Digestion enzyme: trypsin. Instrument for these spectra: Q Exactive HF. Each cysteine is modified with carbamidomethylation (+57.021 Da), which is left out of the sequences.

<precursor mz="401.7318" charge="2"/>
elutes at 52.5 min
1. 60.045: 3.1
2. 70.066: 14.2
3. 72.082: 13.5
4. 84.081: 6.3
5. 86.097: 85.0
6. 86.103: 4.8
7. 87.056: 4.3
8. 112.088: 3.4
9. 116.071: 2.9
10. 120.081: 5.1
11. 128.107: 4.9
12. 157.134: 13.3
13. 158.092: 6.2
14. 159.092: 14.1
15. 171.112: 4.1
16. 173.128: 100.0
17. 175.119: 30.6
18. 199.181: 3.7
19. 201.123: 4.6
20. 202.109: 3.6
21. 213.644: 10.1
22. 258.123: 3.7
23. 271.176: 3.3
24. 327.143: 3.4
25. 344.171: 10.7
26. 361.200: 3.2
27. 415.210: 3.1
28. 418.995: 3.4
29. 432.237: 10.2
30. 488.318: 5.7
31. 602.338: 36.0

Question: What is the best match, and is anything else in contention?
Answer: {"SIGLAWR": 0.90}

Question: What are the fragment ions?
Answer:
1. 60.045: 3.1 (a1)
2. 70.066: 14.2 (none)
3. 72.082: 13.5 (none)
4. 84.081: 6.3 (none)
5. 86.097: 85.0 (Imm-L/I)
6. 86.103: 4.8 (none)
7. 87.056: 4.3 (none)
8. 112.088: 3.4 (Imm-R-NH3)
9. 116.071: 2.9 (none)
10. 120.081: 5.1 (none)
11. 128.107: 4.9 (none)
12. 157.134: 13.3 (none)
13. 158.092: 6.2 (y1-NH3)
14. 159.092: 14.1 (Imm-W)
15. 171.112: 4.1 (IG internal)
16. 173.128: 100.0 (a2)
17. 175.119: 30.6 (y1)
18. 199.181: 3.7 (none)
19. 201.123: 4.6 (b2)
20. 202.109: 3.6 (none)
21. 213.644: 10.1 (none)
22. 258.123: 3.7 (AW internal)
23. 271.176: 3.3 (none)
24. 327.143: 3.4 (none)
25. 344.171: 10.7 (y2-NH3)
26. 361.200: 3.2 (y2)
27. 415.210: 3.1 (y3-NH3)
28. 418.995: 3.4 (none)
29. 432.237: 10.2 (y3)
30. 488.318: 5.7 (none)
31. 602.338: 36.0 (y5)

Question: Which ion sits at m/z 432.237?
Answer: It is y3 at m/z 432.237: the last 3 residues (AWR), charge 1+.

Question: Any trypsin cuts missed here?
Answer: No missed sites.

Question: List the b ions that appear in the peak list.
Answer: b2.